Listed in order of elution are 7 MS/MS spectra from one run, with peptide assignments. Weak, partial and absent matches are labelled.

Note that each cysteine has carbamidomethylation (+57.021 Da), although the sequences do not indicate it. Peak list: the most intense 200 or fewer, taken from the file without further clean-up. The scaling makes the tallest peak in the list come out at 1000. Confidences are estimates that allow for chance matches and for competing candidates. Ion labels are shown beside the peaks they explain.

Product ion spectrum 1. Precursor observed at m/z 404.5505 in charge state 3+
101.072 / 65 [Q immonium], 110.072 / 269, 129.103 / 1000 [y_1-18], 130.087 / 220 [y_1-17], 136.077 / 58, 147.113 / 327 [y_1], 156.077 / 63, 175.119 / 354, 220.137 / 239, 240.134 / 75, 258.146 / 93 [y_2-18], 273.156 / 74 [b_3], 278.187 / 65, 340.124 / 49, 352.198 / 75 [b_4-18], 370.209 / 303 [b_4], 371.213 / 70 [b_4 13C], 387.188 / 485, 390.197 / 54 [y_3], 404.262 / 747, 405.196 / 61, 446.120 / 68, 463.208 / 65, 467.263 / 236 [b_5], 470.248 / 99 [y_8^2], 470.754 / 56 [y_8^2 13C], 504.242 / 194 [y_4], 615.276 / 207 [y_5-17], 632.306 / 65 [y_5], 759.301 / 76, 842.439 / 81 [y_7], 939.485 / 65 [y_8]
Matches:
#1 SGKPPLQNNEK | firm
Matched intensity: 55%; Backbone bonds with an ion: 7 of 10; Protein match: ATP-binding cassette sub-family D member 3 (ABCD3, P28288)

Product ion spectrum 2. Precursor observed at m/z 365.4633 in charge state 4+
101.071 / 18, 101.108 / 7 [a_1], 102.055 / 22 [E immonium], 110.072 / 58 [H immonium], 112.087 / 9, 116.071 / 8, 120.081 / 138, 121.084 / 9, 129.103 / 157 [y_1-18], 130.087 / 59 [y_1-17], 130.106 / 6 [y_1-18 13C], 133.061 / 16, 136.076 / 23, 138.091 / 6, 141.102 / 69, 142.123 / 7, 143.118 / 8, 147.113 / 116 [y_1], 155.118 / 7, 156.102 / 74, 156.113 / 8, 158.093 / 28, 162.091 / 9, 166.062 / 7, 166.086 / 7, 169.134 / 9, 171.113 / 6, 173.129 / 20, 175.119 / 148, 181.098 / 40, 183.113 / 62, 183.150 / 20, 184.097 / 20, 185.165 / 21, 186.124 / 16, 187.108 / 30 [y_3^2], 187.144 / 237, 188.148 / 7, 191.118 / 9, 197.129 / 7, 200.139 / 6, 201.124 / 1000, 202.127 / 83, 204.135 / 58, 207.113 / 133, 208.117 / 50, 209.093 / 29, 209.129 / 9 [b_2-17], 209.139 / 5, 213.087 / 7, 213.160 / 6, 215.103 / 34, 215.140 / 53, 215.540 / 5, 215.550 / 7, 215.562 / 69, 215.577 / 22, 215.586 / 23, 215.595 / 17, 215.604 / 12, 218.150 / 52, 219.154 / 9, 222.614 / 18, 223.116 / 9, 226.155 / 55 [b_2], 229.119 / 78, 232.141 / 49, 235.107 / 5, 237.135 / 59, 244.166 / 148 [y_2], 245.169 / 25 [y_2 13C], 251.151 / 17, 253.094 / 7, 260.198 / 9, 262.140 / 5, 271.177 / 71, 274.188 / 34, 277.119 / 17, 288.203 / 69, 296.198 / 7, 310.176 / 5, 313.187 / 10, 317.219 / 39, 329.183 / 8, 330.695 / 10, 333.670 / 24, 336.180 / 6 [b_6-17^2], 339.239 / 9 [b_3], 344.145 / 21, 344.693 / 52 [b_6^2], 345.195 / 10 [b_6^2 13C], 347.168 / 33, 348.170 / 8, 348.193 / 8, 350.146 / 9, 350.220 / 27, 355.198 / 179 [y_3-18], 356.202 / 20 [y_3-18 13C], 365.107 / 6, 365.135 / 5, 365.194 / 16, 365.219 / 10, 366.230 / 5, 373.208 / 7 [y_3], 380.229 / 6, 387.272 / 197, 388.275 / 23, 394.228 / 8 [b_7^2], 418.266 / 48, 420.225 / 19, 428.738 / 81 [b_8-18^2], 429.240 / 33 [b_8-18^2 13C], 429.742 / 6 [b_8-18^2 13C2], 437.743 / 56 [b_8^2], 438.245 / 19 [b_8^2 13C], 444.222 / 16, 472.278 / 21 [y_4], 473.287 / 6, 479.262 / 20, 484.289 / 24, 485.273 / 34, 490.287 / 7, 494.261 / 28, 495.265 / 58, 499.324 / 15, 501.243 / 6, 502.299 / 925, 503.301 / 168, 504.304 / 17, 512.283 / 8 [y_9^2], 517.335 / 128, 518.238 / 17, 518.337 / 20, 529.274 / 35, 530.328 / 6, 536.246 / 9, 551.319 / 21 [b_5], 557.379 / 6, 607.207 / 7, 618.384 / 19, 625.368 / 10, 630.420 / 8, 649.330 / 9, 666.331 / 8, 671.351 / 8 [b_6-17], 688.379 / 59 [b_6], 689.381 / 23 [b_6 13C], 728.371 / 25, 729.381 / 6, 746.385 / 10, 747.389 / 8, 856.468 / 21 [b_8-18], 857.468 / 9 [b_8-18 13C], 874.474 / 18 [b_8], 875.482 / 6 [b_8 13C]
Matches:
#1 KPLPDHVSIVEPK | firm
Matched intensity: 20%; Backbone bonds with an ion: 11 of 12
Apparently also in the isolation window: VHIEIGPDGR (3+), giving 175.119 y_1 | 232.141 y_2 | 237.135 b_2 | 347.168 y_3 | 350.220 b_3 | 444.222 y_4 | 479.262 b_4 | 501.243 y_5

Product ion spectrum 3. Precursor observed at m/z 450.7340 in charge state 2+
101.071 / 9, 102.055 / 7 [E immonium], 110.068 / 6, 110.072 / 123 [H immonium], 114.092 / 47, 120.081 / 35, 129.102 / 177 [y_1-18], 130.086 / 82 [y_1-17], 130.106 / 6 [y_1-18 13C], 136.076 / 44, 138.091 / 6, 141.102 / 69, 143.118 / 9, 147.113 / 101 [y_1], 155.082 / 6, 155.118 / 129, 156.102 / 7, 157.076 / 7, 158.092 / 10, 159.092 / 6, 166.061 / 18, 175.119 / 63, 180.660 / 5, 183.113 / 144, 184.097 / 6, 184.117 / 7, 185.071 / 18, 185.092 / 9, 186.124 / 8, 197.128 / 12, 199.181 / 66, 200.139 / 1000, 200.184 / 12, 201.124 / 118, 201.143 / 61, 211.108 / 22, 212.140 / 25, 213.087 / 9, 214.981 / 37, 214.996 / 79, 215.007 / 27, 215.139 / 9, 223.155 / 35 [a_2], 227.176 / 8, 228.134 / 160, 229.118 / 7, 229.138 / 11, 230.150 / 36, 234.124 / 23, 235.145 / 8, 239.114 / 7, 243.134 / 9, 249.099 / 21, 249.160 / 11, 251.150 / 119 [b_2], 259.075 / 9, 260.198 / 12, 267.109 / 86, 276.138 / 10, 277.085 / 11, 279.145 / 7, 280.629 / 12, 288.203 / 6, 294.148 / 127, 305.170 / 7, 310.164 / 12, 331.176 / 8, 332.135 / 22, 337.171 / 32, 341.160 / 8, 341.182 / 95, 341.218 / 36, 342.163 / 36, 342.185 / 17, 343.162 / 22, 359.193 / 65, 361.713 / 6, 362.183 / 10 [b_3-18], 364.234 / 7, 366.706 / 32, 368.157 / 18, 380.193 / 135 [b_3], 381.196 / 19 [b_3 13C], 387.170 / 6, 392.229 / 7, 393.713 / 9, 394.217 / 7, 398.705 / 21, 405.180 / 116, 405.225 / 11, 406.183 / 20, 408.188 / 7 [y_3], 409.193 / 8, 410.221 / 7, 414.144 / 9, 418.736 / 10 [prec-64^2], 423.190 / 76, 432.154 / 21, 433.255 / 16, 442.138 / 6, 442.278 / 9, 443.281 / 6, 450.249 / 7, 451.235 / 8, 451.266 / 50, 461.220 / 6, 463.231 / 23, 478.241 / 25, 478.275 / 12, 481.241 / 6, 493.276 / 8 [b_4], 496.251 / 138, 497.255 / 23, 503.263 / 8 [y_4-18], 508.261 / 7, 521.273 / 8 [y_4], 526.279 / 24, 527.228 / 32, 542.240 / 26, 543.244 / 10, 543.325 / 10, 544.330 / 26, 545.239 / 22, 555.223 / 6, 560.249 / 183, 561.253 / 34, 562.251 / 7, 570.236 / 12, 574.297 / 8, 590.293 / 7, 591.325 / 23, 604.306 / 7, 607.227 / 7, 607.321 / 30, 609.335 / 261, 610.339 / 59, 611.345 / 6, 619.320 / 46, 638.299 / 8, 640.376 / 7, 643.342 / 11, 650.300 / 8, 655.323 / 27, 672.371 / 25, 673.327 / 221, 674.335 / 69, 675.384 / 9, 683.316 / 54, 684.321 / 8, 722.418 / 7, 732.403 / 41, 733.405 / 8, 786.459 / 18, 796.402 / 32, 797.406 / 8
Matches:
#1 IHELM[Oxidation]NK | speculative

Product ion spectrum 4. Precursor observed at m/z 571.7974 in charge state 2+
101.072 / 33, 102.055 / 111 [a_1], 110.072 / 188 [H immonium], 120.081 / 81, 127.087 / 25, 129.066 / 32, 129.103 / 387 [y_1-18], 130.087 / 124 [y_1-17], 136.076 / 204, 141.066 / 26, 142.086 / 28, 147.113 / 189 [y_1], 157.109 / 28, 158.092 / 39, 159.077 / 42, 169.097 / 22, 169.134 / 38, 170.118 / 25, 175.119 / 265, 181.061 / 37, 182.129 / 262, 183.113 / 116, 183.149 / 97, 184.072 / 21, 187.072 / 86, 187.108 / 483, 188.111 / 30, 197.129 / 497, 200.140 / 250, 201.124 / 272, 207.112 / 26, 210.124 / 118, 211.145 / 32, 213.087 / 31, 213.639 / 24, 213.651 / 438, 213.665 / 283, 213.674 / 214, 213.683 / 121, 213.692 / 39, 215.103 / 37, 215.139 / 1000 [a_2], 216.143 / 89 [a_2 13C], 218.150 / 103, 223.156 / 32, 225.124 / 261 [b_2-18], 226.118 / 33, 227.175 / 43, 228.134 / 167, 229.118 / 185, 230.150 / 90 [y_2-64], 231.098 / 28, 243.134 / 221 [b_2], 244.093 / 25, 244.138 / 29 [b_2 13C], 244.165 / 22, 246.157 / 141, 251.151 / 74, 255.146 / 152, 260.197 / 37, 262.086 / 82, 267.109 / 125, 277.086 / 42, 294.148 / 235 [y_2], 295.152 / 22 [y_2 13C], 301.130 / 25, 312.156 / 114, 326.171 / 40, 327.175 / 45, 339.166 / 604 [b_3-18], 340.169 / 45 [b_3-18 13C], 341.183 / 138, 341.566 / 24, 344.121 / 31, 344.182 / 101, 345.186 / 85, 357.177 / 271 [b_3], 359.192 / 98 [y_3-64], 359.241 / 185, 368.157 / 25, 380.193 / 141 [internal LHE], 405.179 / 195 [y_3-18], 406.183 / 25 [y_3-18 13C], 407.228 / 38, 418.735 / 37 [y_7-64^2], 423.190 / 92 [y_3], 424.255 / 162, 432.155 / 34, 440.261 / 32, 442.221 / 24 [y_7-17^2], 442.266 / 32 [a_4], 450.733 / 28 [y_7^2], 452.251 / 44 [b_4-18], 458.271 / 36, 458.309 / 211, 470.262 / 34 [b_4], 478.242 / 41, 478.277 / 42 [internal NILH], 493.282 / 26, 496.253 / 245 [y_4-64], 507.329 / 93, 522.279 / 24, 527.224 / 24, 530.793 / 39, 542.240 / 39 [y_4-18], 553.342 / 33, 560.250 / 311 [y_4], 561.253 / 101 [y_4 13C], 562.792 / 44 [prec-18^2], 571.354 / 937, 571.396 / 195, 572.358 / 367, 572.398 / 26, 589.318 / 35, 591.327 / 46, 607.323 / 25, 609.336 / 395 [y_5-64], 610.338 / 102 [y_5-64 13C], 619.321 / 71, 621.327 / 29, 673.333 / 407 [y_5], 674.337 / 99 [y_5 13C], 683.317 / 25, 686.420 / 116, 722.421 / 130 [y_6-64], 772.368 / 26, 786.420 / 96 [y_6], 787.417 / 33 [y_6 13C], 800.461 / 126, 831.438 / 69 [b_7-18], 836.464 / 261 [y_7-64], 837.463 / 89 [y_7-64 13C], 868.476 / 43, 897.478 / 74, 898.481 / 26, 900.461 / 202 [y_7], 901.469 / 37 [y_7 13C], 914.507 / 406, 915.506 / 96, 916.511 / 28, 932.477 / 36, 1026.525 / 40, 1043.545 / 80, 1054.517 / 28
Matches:
#1 ELNILHEM[Oxidation]K | firm
Matched intensity: 42%; Backbone bonds with an ion: 7 of 8; Protein match: Integrin alpha-4 (ITGA4, P13612)

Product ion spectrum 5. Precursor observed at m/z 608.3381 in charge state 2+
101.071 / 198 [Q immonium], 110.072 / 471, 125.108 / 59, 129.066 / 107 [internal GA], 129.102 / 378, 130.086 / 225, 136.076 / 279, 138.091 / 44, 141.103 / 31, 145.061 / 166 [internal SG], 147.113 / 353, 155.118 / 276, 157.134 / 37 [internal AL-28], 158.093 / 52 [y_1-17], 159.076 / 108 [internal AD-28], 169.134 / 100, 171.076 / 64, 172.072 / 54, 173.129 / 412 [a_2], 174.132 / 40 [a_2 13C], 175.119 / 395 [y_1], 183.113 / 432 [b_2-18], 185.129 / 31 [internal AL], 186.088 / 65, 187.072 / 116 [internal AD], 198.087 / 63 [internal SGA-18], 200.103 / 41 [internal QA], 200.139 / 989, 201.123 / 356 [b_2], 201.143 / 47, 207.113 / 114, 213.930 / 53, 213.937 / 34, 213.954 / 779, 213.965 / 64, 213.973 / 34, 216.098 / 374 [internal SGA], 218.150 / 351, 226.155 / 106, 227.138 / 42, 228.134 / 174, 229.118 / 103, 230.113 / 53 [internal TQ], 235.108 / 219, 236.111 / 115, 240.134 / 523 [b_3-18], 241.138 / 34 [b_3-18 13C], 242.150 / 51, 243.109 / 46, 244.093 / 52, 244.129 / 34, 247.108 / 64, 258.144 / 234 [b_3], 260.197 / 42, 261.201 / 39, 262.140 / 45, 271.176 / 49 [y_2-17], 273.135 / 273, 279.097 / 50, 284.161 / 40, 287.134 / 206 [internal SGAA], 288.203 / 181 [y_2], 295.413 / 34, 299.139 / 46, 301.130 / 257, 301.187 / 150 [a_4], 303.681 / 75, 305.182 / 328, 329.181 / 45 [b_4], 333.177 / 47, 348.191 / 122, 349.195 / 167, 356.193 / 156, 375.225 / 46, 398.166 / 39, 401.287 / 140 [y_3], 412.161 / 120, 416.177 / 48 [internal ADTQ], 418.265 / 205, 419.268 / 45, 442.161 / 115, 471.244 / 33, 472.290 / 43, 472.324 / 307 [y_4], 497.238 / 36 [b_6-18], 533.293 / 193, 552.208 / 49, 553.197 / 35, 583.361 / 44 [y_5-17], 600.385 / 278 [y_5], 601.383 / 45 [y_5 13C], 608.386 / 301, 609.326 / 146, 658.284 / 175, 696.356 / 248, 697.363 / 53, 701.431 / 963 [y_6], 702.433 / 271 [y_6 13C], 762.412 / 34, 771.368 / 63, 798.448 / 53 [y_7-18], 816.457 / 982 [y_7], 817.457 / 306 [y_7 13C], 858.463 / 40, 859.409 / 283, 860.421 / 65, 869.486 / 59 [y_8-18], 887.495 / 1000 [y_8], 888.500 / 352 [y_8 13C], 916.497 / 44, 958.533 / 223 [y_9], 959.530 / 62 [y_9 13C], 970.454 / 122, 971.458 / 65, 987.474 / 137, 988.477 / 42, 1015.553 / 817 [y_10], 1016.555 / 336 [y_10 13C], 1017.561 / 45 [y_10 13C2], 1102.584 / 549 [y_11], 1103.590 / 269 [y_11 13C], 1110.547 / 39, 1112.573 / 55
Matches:
#1 LSGAADTQALLR | firm
Matched intensity: 53%; Backbone bonds with an ion: 11 of 11; Protein match: T-cell surface glycoprotein CD3 delta chain (CD3D, P04234)

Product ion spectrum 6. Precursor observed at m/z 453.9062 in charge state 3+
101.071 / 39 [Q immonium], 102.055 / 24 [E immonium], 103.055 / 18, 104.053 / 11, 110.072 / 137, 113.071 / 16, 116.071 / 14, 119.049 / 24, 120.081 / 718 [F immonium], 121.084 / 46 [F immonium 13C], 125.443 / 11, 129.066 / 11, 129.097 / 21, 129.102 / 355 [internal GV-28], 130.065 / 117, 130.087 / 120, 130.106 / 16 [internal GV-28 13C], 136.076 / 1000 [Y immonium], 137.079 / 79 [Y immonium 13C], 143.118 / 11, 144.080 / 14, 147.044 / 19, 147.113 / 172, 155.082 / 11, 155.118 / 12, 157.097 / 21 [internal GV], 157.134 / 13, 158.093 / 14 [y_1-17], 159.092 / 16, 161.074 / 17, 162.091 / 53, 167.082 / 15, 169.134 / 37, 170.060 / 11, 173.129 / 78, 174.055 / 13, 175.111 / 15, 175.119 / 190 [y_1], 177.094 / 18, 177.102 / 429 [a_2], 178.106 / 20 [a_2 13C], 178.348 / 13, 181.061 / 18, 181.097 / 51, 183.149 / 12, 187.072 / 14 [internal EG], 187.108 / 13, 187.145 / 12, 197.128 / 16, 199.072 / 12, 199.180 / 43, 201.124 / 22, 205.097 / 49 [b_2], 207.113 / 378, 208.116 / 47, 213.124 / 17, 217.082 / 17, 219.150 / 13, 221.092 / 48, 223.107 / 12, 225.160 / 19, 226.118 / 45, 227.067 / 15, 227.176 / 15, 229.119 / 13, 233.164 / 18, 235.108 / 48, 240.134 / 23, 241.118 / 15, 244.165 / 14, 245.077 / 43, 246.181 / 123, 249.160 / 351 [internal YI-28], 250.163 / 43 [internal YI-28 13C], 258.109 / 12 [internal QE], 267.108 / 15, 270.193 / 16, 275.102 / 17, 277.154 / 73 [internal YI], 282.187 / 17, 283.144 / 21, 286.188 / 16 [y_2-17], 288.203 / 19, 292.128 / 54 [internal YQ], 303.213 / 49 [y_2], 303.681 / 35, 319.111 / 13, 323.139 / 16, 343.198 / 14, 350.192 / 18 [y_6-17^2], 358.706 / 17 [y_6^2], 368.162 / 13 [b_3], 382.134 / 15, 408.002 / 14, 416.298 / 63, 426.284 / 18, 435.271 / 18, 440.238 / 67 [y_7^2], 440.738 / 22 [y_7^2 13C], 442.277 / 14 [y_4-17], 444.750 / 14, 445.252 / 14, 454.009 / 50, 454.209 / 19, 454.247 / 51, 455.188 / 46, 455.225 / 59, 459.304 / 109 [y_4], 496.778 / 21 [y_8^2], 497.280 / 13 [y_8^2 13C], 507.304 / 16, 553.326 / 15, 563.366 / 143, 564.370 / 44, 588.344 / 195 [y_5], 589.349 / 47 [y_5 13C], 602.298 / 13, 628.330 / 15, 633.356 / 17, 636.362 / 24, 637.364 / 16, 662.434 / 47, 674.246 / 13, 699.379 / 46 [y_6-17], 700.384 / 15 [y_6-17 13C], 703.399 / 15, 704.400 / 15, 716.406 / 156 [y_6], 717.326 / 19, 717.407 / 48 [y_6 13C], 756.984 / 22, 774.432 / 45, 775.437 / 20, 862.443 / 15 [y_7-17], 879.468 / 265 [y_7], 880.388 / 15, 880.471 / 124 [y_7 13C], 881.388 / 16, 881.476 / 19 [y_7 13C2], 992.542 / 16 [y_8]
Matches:
#1 GFYIYQEGVKR | firm
Matched intensity: 60%; Backbone bonds with an ion: 8 of 10; Protein match: Trifunctional enzyme subunit alpha, mitochondrial (HADHA, P40939)

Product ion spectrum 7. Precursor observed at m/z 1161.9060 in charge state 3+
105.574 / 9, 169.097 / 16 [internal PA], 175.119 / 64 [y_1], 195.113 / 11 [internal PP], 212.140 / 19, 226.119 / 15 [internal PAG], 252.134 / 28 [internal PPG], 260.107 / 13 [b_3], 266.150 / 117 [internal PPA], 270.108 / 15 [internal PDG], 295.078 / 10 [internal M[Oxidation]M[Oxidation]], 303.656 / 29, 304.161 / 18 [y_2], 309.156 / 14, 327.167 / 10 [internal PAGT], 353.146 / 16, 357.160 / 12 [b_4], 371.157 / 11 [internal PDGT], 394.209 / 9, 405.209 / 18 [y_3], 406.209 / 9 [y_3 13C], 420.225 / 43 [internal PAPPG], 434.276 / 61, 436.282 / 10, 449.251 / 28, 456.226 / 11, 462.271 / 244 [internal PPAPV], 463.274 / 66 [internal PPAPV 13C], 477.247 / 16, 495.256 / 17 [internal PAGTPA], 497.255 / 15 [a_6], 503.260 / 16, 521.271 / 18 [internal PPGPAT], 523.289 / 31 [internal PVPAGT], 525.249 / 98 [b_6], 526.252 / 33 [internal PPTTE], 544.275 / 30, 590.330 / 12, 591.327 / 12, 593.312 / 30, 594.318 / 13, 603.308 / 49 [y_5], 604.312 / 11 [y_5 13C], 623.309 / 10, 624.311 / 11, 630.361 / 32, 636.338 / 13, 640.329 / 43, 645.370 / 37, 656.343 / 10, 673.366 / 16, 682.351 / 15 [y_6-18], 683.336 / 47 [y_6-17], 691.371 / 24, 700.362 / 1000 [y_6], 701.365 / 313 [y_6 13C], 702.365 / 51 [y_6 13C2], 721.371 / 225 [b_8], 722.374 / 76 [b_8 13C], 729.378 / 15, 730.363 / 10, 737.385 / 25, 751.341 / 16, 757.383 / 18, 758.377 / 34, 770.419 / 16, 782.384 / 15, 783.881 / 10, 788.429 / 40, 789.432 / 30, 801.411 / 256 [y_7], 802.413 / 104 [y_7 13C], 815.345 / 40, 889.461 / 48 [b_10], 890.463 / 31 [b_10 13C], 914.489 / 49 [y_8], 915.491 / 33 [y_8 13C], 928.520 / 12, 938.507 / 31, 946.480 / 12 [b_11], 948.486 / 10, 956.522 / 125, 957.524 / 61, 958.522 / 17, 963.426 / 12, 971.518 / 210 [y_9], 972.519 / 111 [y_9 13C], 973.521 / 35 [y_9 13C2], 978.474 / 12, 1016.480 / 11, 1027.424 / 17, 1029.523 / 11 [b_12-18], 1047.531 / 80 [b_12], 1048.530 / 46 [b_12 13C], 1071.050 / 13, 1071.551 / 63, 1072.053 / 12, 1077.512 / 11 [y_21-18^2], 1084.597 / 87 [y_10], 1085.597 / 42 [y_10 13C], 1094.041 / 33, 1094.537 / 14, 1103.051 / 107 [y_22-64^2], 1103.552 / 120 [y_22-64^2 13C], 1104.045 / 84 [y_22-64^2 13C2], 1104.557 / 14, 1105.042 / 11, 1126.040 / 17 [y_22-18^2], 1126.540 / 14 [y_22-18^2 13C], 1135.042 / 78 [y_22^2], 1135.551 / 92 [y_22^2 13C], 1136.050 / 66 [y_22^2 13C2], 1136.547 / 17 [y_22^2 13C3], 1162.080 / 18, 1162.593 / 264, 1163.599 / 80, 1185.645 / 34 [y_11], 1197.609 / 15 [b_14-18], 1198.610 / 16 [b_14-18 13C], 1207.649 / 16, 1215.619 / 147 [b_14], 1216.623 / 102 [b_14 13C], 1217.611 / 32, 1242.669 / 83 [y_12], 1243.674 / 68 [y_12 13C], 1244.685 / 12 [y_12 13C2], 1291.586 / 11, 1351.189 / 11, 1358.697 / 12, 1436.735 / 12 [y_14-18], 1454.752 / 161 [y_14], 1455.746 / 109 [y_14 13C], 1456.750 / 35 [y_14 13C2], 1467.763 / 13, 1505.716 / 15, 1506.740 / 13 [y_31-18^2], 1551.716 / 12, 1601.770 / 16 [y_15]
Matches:
#1 GAMPPAPVPAGTPAPPGPATM[Oxidation]M[Oxidation]PDGTLGLTPPTTER | firm
Matched intensity: 75%; Backbone bonds with an ion: 21 of 35; Protein match: Non-POU domain-containing octamer-binding protein (NONO, Q15233)

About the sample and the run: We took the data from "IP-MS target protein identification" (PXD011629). Monoclonal antibodies were used to immunoprecipitate their target proteins from cell culture extracts, maize or zebrafish tissue lysates. The specific bands, identified by comparison with a negative antibody control on SDS-PAGE and Western blot, were excised and analysed by LC-MS/MS to identify the antigen. The digest was prepared with trypsin. Fragment ions were generated by HCD.